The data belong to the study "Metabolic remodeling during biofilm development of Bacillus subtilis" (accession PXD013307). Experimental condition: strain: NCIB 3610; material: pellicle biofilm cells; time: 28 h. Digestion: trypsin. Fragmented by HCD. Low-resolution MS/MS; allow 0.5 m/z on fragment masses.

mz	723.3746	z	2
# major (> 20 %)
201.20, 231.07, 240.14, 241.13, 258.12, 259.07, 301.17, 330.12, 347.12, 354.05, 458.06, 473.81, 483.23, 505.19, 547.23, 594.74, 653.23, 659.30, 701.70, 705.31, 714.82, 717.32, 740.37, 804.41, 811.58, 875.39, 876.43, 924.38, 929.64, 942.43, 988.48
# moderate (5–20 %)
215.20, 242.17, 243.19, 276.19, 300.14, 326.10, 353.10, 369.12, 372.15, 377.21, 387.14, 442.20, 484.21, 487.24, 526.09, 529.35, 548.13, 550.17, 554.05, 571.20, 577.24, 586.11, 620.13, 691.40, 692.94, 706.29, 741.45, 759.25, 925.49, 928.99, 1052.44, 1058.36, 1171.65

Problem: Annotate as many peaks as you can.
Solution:
547.23	y4
717.32	y6
804.41	y7
875.39	y8
988.48	y9
201.20	b2
330.12	b3
458.06	b4
571.20	b5
548.13	y4 13C
876.43	y8 13C

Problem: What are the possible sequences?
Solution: AEEQIASGIPM(ox)KR
Certainty: almost certain